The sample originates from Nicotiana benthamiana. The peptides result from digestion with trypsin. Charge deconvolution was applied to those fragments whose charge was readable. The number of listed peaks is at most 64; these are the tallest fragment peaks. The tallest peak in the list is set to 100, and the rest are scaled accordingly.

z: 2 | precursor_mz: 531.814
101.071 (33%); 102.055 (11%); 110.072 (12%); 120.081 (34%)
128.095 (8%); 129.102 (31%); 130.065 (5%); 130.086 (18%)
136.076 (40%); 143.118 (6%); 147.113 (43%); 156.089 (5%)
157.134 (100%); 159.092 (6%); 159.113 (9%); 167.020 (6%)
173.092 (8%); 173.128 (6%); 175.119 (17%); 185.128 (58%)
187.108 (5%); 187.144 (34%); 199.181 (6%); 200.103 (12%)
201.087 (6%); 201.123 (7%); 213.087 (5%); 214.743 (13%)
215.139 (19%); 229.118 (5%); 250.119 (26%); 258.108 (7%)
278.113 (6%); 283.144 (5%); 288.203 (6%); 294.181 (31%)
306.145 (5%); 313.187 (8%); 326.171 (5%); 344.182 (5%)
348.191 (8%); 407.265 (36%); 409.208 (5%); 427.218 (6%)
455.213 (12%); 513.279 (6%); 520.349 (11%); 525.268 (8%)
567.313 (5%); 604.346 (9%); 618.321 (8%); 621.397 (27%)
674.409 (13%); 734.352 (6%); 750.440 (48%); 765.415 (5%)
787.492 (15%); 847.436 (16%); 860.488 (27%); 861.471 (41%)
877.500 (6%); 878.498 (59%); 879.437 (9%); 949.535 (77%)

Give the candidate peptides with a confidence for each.
IAQETILFK
Probability: 0.99
Not ruled out: none close

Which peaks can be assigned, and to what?
101.071 is Q immonium | 102.055 is E immonium | 120.081 is F immonium | 129.102 is y1-H2O | 130.086 is y1-NH3 | 147.113 is y1 | 157.134 is a2 | 185.128 is b2 | 187.144 is internal TI-CO | 200.103 is internal AQ | 215.139 is internal TI | 258.108 is internal QE | 294.181 is y2 | 313.187 is b3 | 326.171 is internal ETI-H2O | 344.182 is internal ETI | 407.265 is y3 | 520.349 is y4 | 525.268 is b5-H2O | 621.397 is y5 | 750.440 is y6 | 860.488 is y7-H2O | 861.471 is y7-NH3 | 878.498 is y7 | 949.535 is y8

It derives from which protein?
Uncharacterized protein LOC104219681 isoform X1 (LOC104219681, A0A1U7VQL9, Nicotiana sylvestris), residues 232 to 240; number of other genes with the same peptide: 2.

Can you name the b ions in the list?
b2 and b3.

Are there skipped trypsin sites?
No missed sites.

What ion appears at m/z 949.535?
m/z 949.535: y8, the last 8 residues (AQETILFK), charge 1+.